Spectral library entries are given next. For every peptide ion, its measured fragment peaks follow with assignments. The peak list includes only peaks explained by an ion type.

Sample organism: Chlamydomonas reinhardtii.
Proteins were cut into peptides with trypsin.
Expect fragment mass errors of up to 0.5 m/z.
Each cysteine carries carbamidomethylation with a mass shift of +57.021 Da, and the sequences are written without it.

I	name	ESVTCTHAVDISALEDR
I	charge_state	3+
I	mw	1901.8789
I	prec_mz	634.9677
419.15 / 532 y3
532.27 / 999 y4
533.26 / 224 y4 isotope
598.33 / 478 b11-H2O 2+
603.33 / 655 y5
604.29 / 181 y5 isotope
607.40 / 171 b11 2+
664.09 / 338 y12 2+
677.34 / 160 b13-H2O 2+
690.32 / 921 y6
691.29 / 226 y6 isotope
734.01 / 166 b14-H2O 2+
743.93 / 340 y13 2+
794.46 / 415 y14 2+
807.41 / 203 b15 2+
843.71 / 235 y15 2+
918.39 / 271 y8
1195.53 / 181 b11-H2O
END
Conf.: 0.99